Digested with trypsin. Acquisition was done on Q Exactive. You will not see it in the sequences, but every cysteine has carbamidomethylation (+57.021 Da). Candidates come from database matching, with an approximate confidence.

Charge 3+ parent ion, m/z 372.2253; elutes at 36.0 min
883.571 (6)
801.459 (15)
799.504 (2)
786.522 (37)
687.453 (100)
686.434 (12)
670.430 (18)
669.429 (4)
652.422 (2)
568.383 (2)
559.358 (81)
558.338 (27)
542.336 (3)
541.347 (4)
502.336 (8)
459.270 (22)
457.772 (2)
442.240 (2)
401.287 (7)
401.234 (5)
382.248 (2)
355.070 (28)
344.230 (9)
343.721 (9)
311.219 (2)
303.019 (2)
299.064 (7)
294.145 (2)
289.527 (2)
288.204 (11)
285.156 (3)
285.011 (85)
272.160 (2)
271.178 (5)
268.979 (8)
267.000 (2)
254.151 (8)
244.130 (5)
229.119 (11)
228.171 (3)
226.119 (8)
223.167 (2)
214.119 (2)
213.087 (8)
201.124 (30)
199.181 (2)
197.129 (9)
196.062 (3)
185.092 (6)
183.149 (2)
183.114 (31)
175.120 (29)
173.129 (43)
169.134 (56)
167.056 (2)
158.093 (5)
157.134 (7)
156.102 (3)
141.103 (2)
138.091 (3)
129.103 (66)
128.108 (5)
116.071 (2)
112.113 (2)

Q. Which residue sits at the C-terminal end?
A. R = arginine.

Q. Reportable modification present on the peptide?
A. Negative.

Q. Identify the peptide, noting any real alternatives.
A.
* SIIDKVNAVR	confident

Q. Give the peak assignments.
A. y1 +R (175.120), y4 +NAV (459.270), y5 +V (558.338), y6 +K (686.434), y6^2 (343.721), y7 +D (801.459), y7^2 (401.234), y8^2 +I (457.772), b2 +SI (201.124), y1-17 (158.093), y4-17 (442.240), b2-18 (183.114), a2 (173.129), internal VNA (285.156)
Likely interfering peptide: LDPVKGTLIR, charge 3, m/z 371.23; its peaks: b2 (229.119), y2 (288.204), y3 (401.287), y4 (502.336), y5 (559.358), y6 (687.453), y7 (786.522), y8 (883.571)